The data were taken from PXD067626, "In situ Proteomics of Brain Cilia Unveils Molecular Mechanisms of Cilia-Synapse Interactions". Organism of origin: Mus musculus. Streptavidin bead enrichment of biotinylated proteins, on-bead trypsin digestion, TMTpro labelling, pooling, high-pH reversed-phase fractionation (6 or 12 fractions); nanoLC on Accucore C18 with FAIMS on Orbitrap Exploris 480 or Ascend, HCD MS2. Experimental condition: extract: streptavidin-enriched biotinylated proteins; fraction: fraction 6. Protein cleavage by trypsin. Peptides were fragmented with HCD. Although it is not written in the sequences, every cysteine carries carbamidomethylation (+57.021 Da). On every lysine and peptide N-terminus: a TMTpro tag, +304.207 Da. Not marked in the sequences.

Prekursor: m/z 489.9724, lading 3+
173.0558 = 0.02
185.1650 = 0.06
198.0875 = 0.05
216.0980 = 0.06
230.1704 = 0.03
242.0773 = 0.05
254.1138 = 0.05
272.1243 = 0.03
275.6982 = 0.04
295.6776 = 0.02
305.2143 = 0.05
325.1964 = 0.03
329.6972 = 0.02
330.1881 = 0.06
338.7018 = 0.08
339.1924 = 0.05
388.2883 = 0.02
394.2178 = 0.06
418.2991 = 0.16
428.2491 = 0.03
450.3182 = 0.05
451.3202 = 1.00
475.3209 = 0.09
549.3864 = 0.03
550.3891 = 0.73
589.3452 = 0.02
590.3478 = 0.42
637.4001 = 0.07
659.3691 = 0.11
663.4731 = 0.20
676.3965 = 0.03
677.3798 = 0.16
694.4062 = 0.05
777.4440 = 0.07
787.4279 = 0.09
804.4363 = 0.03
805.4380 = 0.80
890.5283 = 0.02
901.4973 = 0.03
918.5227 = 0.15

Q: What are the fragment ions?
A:
451.3202 → y1+
550.3891 → y2+
275.6982 → y2++
663.4731 → y3+
418.2991 → b1+
475.3209 → b2+
590.3478 → b3+
677.3798 → b4+
805.4380 → b5+
918.5227 → b6+
659.3691 → b4-H2O+
787.4279 → b5-H2O+
901.4973 → b6-NH3+
777.4440 → a5+
890.5283 → a6+
173.0558 → internal GD
198.0875 → internal SQ-H2O
216.0980 → internal SQ
428.2491 → internal SQLV
305.2143 → whole tag

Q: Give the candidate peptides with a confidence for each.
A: LGDSQLVK, 99%

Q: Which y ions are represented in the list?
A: y1, y2 and y3.

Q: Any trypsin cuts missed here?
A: No missed cleavages.